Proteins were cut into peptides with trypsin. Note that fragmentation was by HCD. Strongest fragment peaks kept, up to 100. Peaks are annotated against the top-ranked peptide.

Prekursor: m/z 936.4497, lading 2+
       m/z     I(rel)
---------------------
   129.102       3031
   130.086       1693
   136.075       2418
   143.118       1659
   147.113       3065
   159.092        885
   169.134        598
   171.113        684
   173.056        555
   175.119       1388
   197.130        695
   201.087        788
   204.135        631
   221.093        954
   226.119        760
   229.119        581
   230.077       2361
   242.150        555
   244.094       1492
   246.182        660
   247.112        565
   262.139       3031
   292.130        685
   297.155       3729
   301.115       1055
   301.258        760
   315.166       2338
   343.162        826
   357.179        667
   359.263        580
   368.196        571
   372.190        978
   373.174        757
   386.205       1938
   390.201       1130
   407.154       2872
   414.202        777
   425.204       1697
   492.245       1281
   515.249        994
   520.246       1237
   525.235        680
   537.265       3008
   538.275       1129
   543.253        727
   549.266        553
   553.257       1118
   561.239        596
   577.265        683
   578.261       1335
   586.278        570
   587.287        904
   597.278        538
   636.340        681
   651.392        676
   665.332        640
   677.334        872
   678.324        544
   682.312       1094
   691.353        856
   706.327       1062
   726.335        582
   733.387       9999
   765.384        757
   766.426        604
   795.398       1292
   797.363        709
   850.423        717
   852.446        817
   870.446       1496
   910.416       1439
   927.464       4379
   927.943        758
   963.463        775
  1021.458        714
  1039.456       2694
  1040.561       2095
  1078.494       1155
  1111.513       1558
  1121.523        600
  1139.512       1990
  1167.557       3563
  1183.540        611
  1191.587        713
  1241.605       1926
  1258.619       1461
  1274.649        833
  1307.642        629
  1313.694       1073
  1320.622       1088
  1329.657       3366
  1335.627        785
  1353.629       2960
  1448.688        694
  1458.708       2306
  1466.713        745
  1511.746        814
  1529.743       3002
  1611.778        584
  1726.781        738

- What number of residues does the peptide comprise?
  Residue count: 17.

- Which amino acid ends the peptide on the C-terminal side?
  It is lysine (K).

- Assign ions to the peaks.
  147.113 (y1 +K) | 262.139 (y2 +D) | 390.201 (y3 +Q) | 537.265 (y4 +F) | 636.340 (y5 +V) | 733.387 (y6 +P) | 870.446 (y7 +H) | 927.464 (y8 +G) | 1040.561 (y9 +L) | 1258.619 (y10 +W[Dioxidation]) | 1329.657 (y11 +A) | 665.332 (y11++) | 1458.708 (y12 +E) | 1529.743 (y13 +A) | 765.384 (y13++) | 850.423 (y15++ +GI) | 173.056 (b2 +GD) | 230.077 (b3 +G) | 343.162 (b4 +I) | 414.202 (b5 +A) | 1139.512 (b11) | 1335.627 (b13 +PV) | 129.102 (y1-H2O) | 130.086 (y1-NH3) | 372.190 (y3-H2O) | 373.174 (y3-NH3) | 520.246 (y4-NH3) | 852.446 (y7-H2O) | 1241.605 (y10-NH3) | 1511.746 (y13-H2O) | 525.235 (b6-H2O) | 1121.523 (b11-H2O) | 797.363 (b15-NH3++) | 315.166 (a4) | 386.205 (a5) | 1111.513 (a11) | 1307.642 (a13) | 927.943 (p-NH3++) | 143.118 (internal-GI-CO) | 169.134 (internal-PV-CO) | 171.113 (internal-GI) | 197.130 (internal-PV) | 201.087 (internal-AE) | 242.150 (internal-GIA) | 244.094 (internal-QD) | 357.179 (internal-DGIA) | 159.092 (immonium W)

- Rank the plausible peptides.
  GDGIAEAW[Dioxidation]LGHPVFQDK, good

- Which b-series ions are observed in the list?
  b2, b3, b4, b5, b11 and b13.